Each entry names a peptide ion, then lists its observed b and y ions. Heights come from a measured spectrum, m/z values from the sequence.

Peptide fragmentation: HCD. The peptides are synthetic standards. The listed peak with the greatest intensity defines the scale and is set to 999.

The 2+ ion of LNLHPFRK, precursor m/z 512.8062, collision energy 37
147.113 152 y1
228.134 404 b2
274.171 30 y4^2
303.214 32 y2
341.218 57 b3
342.701 135 y5^2
399.243 25 y6^2
450.282 117 y3
456.264 51 y7^2
478.277 55 b4
547.335 999 y4
684.394 265 y5
797.478 115 y6
911.521 35 y7

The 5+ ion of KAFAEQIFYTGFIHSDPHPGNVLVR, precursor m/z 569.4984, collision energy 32
175.119 124 y1
200.139 26 b2
274.147 32 b5^2
274.187 15 y2
338.177 63 b6^2
347.208 47 b3
377.732 230 y7^2
387.271 32 y3
394.719 12 b7^2
418.245 126 b4
443.234 28 y12^3
446.262 127 y8^2
480.928 15 y13^3
494.788 809 y9^2
547.287 199 b5
548.958 20 y15^3
552.301 16 y10^2
582.641 54 y16^3
595.817 46 y11^2
600.383 21 y5
636.995 47 y17^3
657.404 40 y6
664.347 190 y12^2
675.346 403 b6
686.018 27 y18^3
702.353 13 b12^2
720.889 68 y13^2
754.457 999 y7
788.430 210 b7
794.423 24 y14^2
809.413 14 y21^3
822.934 73 y15^2
873.458 91 y16^2
935.499 27 b8
954.989 29 y17^2
988.569 96 y9
1190.628 15 y11

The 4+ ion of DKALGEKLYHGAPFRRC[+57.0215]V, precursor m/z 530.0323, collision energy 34
118.086 46 y1
244.129 375 b2
278.117 28 y2
315.166 387 b3
367.191 317 y9^3
385.877 13 b10^3
404.884 18 b11^3
417.724 40 y6^2
421.545 127 y10^3
428.250 199 b4
428.563 8 b12^3
434.218 23 y3
453.242 54 y7^2
459.240 69 y11^3
481.753 617 y8^2
485.272 47 b5
501.938 244 y12^3
509.782 7 b9^2
544.952 59 y13^3
550.283 780 y9^2
563.960 772 y14^3
578.311 19 b10^2
590.319 15 y4
601.654 798 y15^3
614.314 79 b6
625.333 999 y16^3
631.814 856 y10^2
668.032 18 y17^3
688.356 609 y11^2
742.409 38 b7
752.404 273 y12^2
816.925 74 y13^2
834.440 10 y6
845.436 528 y14^2
855.493 12 b8
901.978 30 y15^2
962.499 10 y8
1018.557 7 b9

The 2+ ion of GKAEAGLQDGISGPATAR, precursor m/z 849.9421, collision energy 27
175.119 163 y1
186.124 282 b2
246.156 107 y2
257.161 165 b3
347.204 109 y3
386.203 360 b4
457.241 371 b5
514.262 150 b6
515.294 199 y5
572.315 453 y6
627.346 499 b7
657.344 72 y14^2
659.347 858 y7
721.865 43 y15^2
755.405 304 b8
757.384 178 y16^2
762.886 24 b17^2
772.431 113 y8
821.431 68 y17^2
829.453 999 y9
870.432 661 b9
927.453 84 b10
944.480 636 y10
1040.537 368 b11
1072.538 936 y11
1127.569 194 b12
1184.591 70 b13
1185.622 295 y12
1242.644 895 y13
1313.681 621 y14
1352.680 94 b15
1442.723 297 y15
1453.728 45 b16
1513.760 206 y16
1524.765 102 b17

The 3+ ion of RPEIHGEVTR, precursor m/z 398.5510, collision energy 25
175.119 93 y1
254.161 72 b2
276.167 37 y2
317.177 438 b5^2
345.688 131 b6^2
349.683 397 y6^2
375.235 142 y3
383.204 367 b3
406.225 301 y7^2
410.209 185 b7^2
459.743 46 b8^2
496.288 617 b4
504.278 138 y4
519.272 155 y9^2
561.299 999 y5
633.347 47 b5
698.358 84 y6

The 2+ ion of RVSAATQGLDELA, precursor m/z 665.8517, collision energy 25
203.139 386 y2
256.177 45 b2
293.669 7 b6^2
332.182 35 y3
343.209 39 b3
357.698 23 b7^2
386.209 170 b8^2
414.246 63 b4
442.751 250 b9^2
447.209 45 y4
485.283 239 b5
500.265 563 b10^2
560.293 12 y5
564.786 999 b11^2
586.331 188 b6
617.314 35 y6
621.328 240 b12^2
714.389 334 b7
745.373 27 y7
771.411 199 b8
846.420 27 y8
884.495 408 b9
917.457 4 y9
999.522 218 b10
1075.527 4 y11
1128.564 866 b11
1241.648 5 b12

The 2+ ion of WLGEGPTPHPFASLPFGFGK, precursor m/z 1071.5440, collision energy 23
204.134 168 y2
351.203 106 y3
408.224 162 y4
486.235 96 b4
555.293 57 y5
652.345 867 y6
741.357 122 b7
765.429 63 y7
800.420 103 y15^2
828.930 738 y16^2
852.461 87 y8
893.452 128 y17^2
896.446 76 b17^2
921.962 999 y18^2
923.499 76 y9
969.981 228 b18^2
975.468 530 b9
978.504 135 y19^2
998.491 148 b19^2
1167.620 537 y11
1290.627 65 b12
1377.659 64 b13
1401.731 335 y13
1490.743 488 b14
1656.853 106 y16
1734.864 97 b16
1938.954 84 b18

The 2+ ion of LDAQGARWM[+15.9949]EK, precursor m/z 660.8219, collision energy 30
147.113 152 y1
229.118 312 b2
276.155 101 y2
300.155 101 b3
423.191 37 y3
428.214 49 b4
447.219 22 y7^2
485.235 9 b5
511.248 110 y8^2
523.248 21 b9^2
546.766 999 y9^2
556.273 7 b6
587.769 26 b10^2
604.280 301 y10^2
609.270 78 y4
712.374 78 b7
765.371 52 y5
836.408 52 y6
893.430 309 y7
898.453 60 b8
1021.488 76 y8
1045.488 94 b9
1092.526 92 y9
1174.531 75 b10
1207.552 38 y10

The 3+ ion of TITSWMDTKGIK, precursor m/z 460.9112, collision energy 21
147.113 17 y1
215.139 130 b2
260.197 2 y2
273.684 25 y5^2
316.187 11 b3
317.218 7 y3
331.198 3 y6^2
396.718 8 y7^2
489.758 95 y8^2
533.273 82 y9^2
546.361 10 y5
583.797 999 y10^2
640.339 33 y11^2
661.388 27 y6
792.428 54 y7
978.508 25 y8
1065.540 2 y9

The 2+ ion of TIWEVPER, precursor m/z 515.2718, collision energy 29
175.119 51 y1
215.139 152 b2
401.214 228 y3
401.218 228 b3
408.206 93 y6^2
464.748 4 y7^2
500.283 293 y4
530.261 22 b4
629.325 291 y5
629.329 291 b5
815.405 999 y6
928.489 4 y7

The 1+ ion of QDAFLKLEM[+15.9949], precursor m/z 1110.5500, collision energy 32
166.053 86 y1
244.093 334 b2
295.096 74 y2
315.130 999 b3
408.180 109 y3
462.198 967 b4
536.275 968 y4
575.282 409 b5
649.359 337 y5
703.377 167 b6
796.427 101 y6
816.461 578 b7
867.464 135 y7
945.504 384 b8
982.491 60 y8

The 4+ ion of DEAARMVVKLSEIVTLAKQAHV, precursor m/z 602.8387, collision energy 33
118.086 377 y1
245.077 454 b2
255.145 474 y2
326.182 200 y3
327.190 118 y6^2
434.256 418 y8^2
454.241 163 y4
483.790 167 y9^2
512.975 151 y14^3
540.332 143 y10^2
548.299 428 b15^3
557.308 476 b10^2
582.336 687 y5
600.824 246 b11^2
648.370 834 y12^2
653.373 969 y6
665.345 537 b12^2
674.293 221 b6
704.912 544 y13^2
718.737 228 b20^3
721.887 594 b13^2
722.093 360 y20^3
766.457 467 y7
768.959 352 y14^2
771.421 299 b14^2
773.361 597 b7
821.945 212 b15^2
867.505 674 y8
872.429 999 b8
966.573 269 y9
1000.524 286 b9

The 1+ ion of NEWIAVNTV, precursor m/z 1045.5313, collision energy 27
244.093 175 b2
333.177 64 y3
430.172 999 b3
432.245 32 y4
503.282 95 y5
543.256 578 b4
614.293 945 b5
616.366 66 y6
713.362 536 b6
802.446 47 y7
827.405 123 b7
928.452 171 b8

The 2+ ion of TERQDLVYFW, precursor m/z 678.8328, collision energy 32
205.097 669 y1
352.166 576 y2
372.188 50 b6^2
387.199 38 b3
630.284 279 b5
743.368 420 b6
842.437 999 b7
1005.500 959 b8
1152.568 336 b9